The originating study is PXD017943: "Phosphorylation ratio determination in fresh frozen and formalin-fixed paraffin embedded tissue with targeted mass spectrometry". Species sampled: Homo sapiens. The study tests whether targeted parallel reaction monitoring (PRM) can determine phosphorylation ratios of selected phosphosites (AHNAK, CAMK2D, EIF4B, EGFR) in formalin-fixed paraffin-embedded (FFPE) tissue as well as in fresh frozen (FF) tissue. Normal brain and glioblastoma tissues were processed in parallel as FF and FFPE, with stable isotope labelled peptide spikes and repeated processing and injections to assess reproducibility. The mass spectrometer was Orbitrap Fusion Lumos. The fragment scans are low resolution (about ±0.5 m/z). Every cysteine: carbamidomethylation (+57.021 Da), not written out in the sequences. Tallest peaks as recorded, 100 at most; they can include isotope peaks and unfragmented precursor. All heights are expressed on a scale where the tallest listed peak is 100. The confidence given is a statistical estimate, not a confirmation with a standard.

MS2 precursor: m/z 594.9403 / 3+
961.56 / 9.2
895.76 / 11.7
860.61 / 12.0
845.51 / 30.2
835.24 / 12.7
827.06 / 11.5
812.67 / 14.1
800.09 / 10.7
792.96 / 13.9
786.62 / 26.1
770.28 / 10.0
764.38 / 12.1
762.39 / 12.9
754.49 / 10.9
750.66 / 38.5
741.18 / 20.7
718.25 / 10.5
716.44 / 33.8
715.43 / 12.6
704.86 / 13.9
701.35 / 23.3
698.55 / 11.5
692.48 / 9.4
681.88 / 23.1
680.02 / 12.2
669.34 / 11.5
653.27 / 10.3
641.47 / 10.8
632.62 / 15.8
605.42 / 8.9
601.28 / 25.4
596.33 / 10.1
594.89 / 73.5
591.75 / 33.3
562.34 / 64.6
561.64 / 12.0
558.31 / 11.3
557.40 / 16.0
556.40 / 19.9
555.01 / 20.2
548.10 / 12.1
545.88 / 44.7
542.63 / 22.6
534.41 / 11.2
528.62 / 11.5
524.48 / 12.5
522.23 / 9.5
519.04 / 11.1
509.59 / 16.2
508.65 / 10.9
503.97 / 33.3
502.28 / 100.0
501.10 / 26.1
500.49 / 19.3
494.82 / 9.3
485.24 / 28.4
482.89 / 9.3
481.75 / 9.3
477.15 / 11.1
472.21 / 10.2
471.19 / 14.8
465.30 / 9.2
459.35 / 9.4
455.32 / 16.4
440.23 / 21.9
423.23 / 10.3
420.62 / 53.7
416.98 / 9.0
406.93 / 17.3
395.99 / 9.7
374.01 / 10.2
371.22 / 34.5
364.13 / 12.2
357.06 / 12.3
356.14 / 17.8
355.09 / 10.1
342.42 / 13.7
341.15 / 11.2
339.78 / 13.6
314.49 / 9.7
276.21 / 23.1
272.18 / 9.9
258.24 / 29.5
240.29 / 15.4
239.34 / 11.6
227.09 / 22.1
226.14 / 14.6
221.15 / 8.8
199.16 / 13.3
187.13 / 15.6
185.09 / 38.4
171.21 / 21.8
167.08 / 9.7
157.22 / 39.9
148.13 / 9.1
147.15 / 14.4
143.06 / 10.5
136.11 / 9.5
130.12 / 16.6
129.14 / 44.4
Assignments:
- y(1), 147.15
- y(2), 276.21
- y(4), 502.28
- y(5), 601.28
- y(6), 716.44
- y(7), 845.51
- y(7)++, 423.23
- y(9)++, 556.40
- y(11)++, 681.88
- y(12)++, 750.66
- y(13)++, 800.09
- b(2), 185.09
- b(9)++, 534.41
- b(10)++, 591.75
- b(13)++, 754.49
- y(1)-H2O, 129.14
- b(7)-H3PO4++, 371.22
- a(2), 157.22
- b(7)++ or b(8)-H3PO4++, 420.62
- b(9)-H3PO4++ or y(4)-NH3, 485.24
- parent-H3PO4+++, 562.34
Top hit: IAVHHNS[+79.9663]VEDVPEEK
Probability correct: 0.99
Chemical formula: C73H116N21O29P
Calculated monoisotopic mass: 1781.7985 Da
Precursor error: +0.3 ppm
Source protein: Zinc fingers and homeoboxes protein 1 (ZHX1, Q9UKY1)
Order not fixed by the main ion series: I1-A2, H5-N6, S7-V8, P12-E13